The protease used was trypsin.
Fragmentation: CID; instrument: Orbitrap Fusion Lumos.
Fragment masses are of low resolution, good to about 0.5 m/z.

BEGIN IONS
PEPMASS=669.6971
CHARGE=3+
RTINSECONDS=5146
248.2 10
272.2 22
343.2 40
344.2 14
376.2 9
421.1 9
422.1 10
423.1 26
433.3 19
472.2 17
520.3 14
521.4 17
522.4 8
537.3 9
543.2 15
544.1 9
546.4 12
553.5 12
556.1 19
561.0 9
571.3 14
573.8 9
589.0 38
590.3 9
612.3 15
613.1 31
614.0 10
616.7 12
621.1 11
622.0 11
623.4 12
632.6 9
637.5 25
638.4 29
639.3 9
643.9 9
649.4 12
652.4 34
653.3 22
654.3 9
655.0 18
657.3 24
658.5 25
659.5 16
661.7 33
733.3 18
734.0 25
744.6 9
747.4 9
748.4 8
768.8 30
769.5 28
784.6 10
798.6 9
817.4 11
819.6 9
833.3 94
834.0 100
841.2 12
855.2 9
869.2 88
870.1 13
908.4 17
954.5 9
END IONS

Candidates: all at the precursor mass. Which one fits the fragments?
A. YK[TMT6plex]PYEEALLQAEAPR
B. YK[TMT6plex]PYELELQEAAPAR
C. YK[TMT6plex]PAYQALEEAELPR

Option A, YK[TMT6plex]PYEEALLQAEAPR. b and y ions matched: 13 for A, 5 for B and 5 for C.

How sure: near certain
Peaks accounted for:
272.2 y(2)
343.2 y(3)
472.2 y(4)
520.3 b(6)++
521.4 b(2)
543.2 y(5)
556.1 b(7)++
612.3 b(8)++
768.8 b(11)++
833.3 b(12)++